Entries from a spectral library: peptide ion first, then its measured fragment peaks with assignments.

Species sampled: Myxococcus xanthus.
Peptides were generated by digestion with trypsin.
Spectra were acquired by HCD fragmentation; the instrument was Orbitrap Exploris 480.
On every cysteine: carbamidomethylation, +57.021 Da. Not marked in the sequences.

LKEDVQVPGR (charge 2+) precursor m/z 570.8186
251.102:1.5
258.145:2.0 [internal KE]
286.140:5.9
299.138:4.4
312.166:4.3 [y3-NH3]
315.203:10.3
329.193:35.3 [y3]
343.236:1.5 [a3]
344.146:1.9 [internal EDV]
353.219:3.0 [b3-H2O]
359.198:1.9
371.230:9.1 [b3]
373.172:4.5 [internal KED]
385.709:1.7 [y7(2+)]
401.168:1.8
415.229:1.7
428.262:10.3 [y4]
438.217:3.9
446.272:2.4
446.730:25.1
465.255:6.9
472.217:1.4
486.255:5.4 [b4]
488.248:2.5
497.254:16.1
500.238:2.0
505.769:3.2 [y9-NH3(2+)]
506.262:5.0
514.280:37.6 [y9(2+)]
519.276:2.1
520.186:1.6
520.288:46.5
535.240:1.4
538.311:2.0
539.292:2.4 [y5-NH3]
550.717:2.1
553.292:2.8
556.321:22.6 [y5]
561.797:5.8
562.304:7.3 [precursor-NH3(2+)]
585.328:4.6 [b5]
621.285:6.0
635.314:13.1
655.389:19.3 [y6]
685.389:3.3 [a6]
699.371:2.2
713.379:2.7 [b6]
719.366:1.7
746.347:2.0
764.356:28.6
770.415:30.2 [y7]
795.429:1.8 [b7-NH3]
796.417:2.1
812.450:7.3 [b7]
814.431:3.7
832.454:1.6
881.440:4.7 [y8-H2O]
892.454:15.9
899.288:1.5
899.457:100.0 [y8]
929.509:2.4
940.513:1.9
993.504:3.6
1027.564:3.1
ID confidence: high, 90%